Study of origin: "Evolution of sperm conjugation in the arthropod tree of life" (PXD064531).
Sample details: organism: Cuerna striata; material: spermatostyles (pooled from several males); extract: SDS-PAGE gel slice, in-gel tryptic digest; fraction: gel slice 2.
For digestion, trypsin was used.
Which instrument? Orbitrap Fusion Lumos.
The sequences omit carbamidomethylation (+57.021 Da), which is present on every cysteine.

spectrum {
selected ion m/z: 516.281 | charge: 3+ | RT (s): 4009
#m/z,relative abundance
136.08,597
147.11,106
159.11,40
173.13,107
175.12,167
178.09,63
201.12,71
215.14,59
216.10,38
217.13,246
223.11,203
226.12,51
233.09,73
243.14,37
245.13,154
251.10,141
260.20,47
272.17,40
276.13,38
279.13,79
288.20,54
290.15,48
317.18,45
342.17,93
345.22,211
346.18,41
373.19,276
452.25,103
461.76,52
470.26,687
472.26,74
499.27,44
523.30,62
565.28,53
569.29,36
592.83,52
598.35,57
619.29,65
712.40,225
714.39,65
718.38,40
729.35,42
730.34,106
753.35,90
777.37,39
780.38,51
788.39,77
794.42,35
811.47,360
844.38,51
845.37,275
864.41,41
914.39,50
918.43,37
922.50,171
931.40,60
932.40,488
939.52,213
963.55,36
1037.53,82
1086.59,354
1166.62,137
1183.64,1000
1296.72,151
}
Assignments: y1 +K at 147.11, y4 +PPE at 470.26, y5 +K at 598.35, y6 +N at 712.40, y7 +V at 811.47, y8 +Q at 939.52, y9 +F at 1086.59, y10 +P at 1183.64, y11 +L at 1296.72, b2 +YS at 251.10, y4-H2O at 452.25, y8-NH3 at 922.50, y8-NH3 2+ at 461.76, y10-NH3 at 1166.62, b2-H2O at 233.09, b3-H2O at 346.18, a2 at 223.11, int(SL-CO) at 173.13, int(SL) at 201.12, int(PF-CO) at 217.13, int(PF) at 245.13, int(FQ) at 276.13, int(PFQV) at 472.26, int(PFQVNK) at 714.39, imm(Y) at 136.08
Leading candidate: YSLPFQVNKPPEK
Confidence: 0.99
Modifications: none | Elemental formula: C73H111N17O20 | Intensity explained: 62% | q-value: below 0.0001 | Measured neutral mass: 1545.821 Da | Residues the ladder does not order: Y1-S2, P10-E12